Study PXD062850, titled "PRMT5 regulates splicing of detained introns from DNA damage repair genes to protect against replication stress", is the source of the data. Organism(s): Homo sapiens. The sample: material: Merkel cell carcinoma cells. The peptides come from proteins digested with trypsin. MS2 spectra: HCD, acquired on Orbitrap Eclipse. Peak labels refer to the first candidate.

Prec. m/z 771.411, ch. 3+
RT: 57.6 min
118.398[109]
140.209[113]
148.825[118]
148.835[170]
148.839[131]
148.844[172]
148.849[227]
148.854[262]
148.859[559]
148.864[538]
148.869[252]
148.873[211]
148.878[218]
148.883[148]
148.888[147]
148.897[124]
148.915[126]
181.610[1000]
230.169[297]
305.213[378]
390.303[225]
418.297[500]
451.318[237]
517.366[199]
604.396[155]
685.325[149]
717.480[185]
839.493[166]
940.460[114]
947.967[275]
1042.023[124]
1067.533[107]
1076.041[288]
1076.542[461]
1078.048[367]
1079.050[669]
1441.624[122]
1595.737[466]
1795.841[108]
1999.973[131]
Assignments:
305.21,tag ion
390.30,a(1)
418.30,b(1)
451.32,y(1)
517.37,b(2)
604.40,b(3)
717.48,b(4)
839.49,y(5)
947.97,y(14)(2+)
1595.74,y(11)
1795.84,y(13)
Best hit: (tmtpro)-IVSLPEC(cam)FNSPYGAK(tmtpro) with a sodium ion in place of a proton (+21.982 Da); the site is not settled [toss-up]